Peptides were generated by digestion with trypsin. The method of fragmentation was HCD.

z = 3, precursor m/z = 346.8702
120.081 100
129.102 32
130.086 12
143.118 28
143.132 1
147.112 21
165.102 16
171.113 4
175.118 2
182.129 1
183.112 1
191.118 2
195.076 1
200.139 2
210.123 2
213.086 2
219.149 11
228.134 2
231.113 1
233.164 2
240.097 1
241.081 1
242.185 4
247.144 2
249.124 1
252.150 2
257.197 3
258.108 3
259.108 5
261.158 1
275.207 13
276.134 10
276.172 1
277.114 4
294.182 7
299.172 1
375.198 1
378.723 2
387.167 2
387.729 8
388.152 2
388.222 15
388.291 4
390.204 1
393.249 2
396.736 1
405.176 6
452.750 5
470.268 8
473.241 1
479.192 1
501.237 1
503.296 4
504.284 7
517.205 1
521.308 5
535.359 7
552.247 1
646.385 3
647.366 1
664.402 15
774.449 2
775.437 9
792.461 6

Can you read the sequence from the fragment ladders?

Given a precursor m/z of 346.8702 and a charge of 3+, the neutral mass equals 1037.589 Da.

y series from the C-terminal end, starting value H2O + H+ (19.018):
y1 147.112: +128.094 = K
y2 275.207: +128.095 = K
y3 388.291: +113.084 = L/I
y4 535.359: +147.068 = F
y5 664.402: +129.043 = E
y6 792.461: +128.059 = Q
Taking the last y ion from MH+ leaves 246.14 = a gap (could be F + V, in either order)

b series | from N-terminus | start H+ (1.007):
b2 247.144: +246.137 = a gap (could be F + V, in either order)
b3 375.198: +128.054 = Q

So far the sequence reads [gap 246.137]QEFLKK, with masses in place of the unread parts. L = Leu or Ile.

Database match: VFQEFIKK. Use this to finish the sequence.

246.137 = VF (calculated 246.137)
The whole peptide comes to 1037.591 Da, against 1037.589 measured.

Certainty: 99%
Labelled peaks: 120.081 [imm F], 129.102 [y1-H2O], 130.086 [y1-NH3], 147.112 [y1], 219.149 [a2], 233.164 [internal-FI-CO], 240.097 [internal-QE-H2O], 242.185 [internal-IK], 247.144 [b2], 257.197 [y2-H2O], 258.108 [internal-QE], 261.158 [internal-FI], 275.207 [y2], 276.134 [internal-FQ], 375.198 [b3], 387.167 [internal-FQE-H2O], 387.729 [y6-H2O(2+)], 388.222 [y6-NH3(2+)], 388.291 [y3], 390.204 [internal-EFI], 396.736 [y6(2+)], 405.176 [internal-FQE], 470.268 [y7(2+)], 535.359 [y4], 552.247 [internal-FQEF], 646.385 [y5-H2O], 664.402 [y5], 774.449 [y6-H2O], 775.437 [y6-NH3], 792.461 [y6]